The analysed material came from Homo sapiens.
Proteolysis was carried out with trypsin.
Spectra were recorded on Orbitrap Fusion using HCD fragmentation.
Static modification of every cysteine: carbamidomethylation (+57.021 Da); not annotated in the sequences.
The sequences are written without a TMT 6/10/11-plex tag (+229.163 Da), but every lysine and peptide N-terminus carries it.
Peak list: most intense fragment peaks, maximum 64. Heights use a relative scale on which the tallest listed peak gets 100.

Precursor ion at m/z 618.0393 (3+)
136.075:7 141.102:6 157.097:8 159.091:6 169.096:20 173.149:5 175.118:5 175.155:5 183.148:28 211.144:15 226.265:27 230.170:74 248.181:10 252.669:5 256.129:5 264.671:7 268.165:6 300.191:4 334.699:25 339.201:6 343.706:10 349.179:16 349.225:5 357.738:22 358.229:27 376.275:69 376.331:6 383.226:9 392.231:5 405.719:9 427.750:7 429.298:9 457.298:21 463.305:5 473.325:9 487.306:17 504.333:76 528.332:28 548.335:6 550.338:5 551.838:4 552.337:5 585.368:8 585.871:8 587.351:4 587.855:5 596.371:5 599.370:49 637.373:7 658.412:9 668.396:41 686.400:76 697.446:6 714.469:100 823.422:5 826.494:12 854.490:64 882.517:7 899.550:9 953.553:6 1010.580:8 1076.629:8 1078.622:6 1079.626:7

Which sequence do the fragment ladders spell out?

Precursor m/z = 618.0393, charge = 3+, neutral mass = 1851.096 Da.

y ions in order from the C-terminus, measured from water plus a proton (19.018):
y1 376.275: +357.257 = K(+229.16)
y2 504.333: +128.058 = Q
y4 714.469: +210.136 = a gap, perhaps L/I + P
y6 899.550: +185.081 = a gap, perhaps A + N, or G + Q
Remainder from the last y ion to MH+: 952.55 = a gap of unknown composition

b series | from N-terminus | start H+ (1.007):
b1 358.229: +357.222 = Q with the terminal +229.16
b2 457.298: +99.069 = V
b3 528.332: +71.034 = A
b4 599.370: +71.038 = A
b5 686.400: +87.030 = S
b7 854.490: +168.090 = a gap, perhaps A + P
b8 953.553: +99.063 = V
b9 1010.580: +57.027 = G

Given the precursor mass, the b ion at 1010.580 and the y ion at 714.469 break bonds that are 128.06 apart: Q

What the steps support is QVAAS[168.090 Da]VGQ[210.136 Da]QK; they leave the rest open.

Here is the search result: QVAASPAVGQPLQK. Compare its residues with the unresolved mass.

PA accounts for the 168.090 gap (calc. 168.090).
PL accounts for the 210.136 gap (calc. 210.137).
Calculated mass 1851.098 Da; observed 1851.096 Da.

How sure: 0.99
What each peak is: 376.275 is y1+ +K, 504.333 is y2+ +Q, 252.669 is y2++, 714.469 is y4+ +PL, 357.738 is y4++, 899.550 is y6+ +GQ, 358.229 is b1+ +Q, 457.298 is b2+ +V, 528.332 is b3+ +A, 599.370 is b4+ +A, 686.400 is b5+ +S, 854.490 is b7+ +PA, 953.553 is b8+ +V, 1010.580 is b9+ +G, 487.306 is y2-NH3+, 697.446 is y4-NH3+, 349.225 is y4-NH3++, 882.517 is y6-NH3+, 668.396 is b5-H2O+, 429.298 is a2+, 826.494 is a7+, 141.102 is PA-CO internal, 157.097 is VG internal, 169.096 is PA internal, 183.148 is PL-CO internal, 211.144 is PL internal, 256.129 is ASP internal, 268.165 is PAV internal, 339.201 is QPL internal, 230.170 is intact tag